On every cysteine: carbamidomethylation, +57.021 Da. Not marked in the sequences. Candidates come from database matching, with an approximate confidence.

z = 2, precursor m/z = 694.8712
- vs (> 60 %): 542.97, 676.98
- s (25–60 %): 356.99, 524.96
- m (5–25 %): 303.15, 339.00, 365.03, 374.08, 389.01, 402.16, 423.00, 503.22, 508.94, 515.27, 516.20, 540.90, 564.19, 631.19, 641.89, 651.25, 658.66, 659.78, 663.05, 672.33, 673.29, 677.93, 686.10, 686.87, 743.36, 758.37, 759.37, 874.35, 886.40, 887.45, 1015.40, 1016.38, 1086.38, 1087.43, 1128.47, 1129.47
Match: M[Oxidation]LLEQGWLVGAR - very high
Calculated monoisotopic mass: 1387.7282 Da
Precursor mass error: -0.3 ppm
Explained intensity: 25%
Cleavages seen: 7 of 11
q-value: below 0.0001
Taxon: Escherichia coli
Observed mass: 1387.728 Da
Stretches of unproven order: M1-L2, G6-W7, G10-R12
Identified fragments:
| m/z | ion |
|---|---|
| 303.15 | y3+ |
| 402.16 | y4+ |
| 515.27 | y5+ |
| 758.37 | y7+ |
| 886.40 | y8+ |
| 1015.40 | y9+ |
| 1128.47 | y10+ |
| 374.08 | b3+ |
| 503.22 | b4+ |
| 631.19 | b5+ |
| 874.35 | b7+ |
| 1086.38 | b9+ |
| 887.45 | y8+ isotope |
| 1087.43 | b9+ isotope |

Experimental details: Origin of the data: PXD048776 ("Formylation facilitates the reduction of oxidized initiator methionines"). Origin (species): Escherichia coli. Sample conditions: method: C18 nanoLC, Orbitrap Fusion Lumos, positive mode, DDA CID. The peptides result from digestion with trypsin. The fragments were produced by CID. Fragment masses are of low resolution, good to about 0.5 m/z.